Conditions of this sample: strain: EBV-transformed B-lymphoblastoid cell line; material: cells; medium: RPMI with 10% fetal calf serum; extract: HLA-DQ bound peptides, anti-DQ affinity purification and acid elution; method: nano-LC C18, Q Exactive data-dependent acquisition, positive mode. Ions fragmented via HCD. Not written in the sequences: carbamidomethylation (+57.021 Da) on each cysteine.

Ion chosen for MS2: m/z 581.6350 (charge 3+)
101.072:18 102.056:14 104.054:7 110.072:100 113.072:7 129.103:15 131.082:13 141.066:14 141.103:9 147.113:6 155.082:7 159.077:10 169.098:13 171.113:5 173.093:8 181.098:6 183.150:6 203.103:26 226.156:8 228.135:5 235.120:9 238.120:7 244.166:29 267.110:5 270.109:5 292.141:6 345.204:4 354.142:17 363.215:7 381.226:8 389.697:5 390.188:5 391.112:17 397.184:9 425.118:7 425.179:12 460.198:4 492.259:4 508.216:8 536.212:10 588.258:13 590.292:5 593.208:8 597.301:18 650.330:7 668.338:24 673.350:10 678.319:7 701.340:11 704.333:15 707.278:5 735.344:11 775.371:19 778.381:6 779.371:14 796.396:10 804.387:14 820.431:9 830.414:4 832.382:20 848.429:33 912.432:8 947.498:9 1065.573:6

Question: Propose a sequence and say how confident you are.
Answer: GTEGPHVGLVQASEHPK
Match confidence: firm, 99%

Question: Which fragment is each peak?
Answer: immonium Q (101.072); immonium E (102.056); immonium H (110.072); y1-H2O (129.103); a2 (131.082); b2-H2O (141.066); y1 (147.113); internal GP (155.082); b2 (159.077); internal GL (171.113); y2-H2O (226.156); internal VQ (228.135); internal PH (235.120); y2 (244.166); internal EH (267.110); b3-H2O (270.109); internal GPH (292.141); internal SEH (354.142); y3-H2O (363.215); y3 (381.226); y7-H2O^2+ (389.697); y7-NH3^2+ (390.188); internal ASEH (425.179); y4-H2O (492.259); y5 (597.301); y6-H2O (650.330); y6 (668.338); b7 (678.319); b8 (735.344); y7-H2O (778.381); y7-NH3 (779.371); y7 (796.396); a9 (820.431); b9-H2O (830.414); b9 (848.429); b10 (947.498); y10 (1065.573)